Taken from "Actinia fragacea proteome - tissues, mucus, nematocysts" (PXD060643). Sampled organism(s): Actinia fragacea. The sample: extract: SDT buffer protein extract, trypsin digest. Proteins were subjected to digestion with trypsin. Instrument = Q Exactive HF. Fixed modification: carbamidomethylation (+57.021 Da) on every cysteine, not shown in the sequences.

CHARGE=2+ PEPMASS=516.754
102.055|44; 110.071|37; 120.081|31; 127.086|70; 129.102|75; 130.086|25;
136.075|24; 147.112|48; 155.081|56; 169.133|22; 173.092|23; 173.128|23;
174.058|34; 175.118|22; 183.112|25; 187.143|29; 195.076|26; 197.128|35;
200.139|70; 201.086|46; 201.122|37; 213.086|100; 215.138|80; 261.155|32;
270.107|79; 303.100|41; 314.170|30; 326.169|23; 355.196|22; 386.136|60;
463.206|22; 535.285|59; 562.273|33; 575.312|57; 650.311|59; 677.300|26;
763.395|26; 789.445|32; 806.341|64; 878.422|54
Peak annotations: 147.112 y1+ | 535.285 y5+ | 650.311 y6+ | 763.395 y7+ | 878.422 y8+ | 155.081 b2+ | 270.107 b3+ | 129.102 y1-H2O+ | 130.086 y1-NH3+ | 127.086 a2+ | 326.169 internal PDL | 120.081 imm F
Best match: GPDLDGPSFK
How sure: 99%
PTMs: none | Molecular formula: C46H69N11O16 | Matched intensity: 35% | Bonds covered: 5 of 9 | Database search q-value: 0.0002 | Order not shown by the fragments: G1-P2, G6-F9